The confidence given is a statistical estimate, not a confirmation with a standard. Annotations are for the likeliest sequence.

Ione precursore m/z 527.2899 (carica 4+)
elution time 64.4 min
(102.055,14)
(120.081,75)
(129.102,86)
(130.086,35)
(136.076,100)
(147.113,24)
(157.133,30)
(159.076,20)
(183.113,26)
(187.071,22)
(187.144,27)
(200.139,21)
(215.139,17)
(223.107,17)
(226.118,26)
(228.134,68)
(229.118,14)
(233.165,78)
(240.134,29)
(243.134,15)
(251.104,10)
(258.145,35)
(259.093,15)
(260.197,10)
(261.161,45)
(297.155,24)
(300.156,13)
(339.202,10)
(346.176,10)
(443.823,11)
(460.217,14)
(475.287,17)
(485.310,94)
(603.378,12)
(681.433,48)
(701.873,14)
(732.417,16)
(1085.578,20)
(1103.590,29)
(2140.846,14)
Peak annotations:
y1	147.11
y4	475.29
y5	603.38
y6	732.42
y9	1103.59
y12²⁺	701.87
b2	228.13
y1-H2O	129.10
y1-NH3	130.09
y2-H2O	258.15
y9-H2O	1085.58
a2	200.14
int(IDA)	300.16
immonium E	102.06
immonium Y	136.08
Best match: LNLSYIDALEELEKKAEK (prob. 90%)
Error: +2.3 ppm
Bonds covered: 7 of 17
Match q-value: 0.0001

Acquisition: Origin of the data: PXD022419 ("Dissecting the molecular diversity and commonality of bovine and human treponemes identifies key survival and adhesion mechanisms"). Peptides were generated by digestion with trypsin. Data were collected on Q Exactive.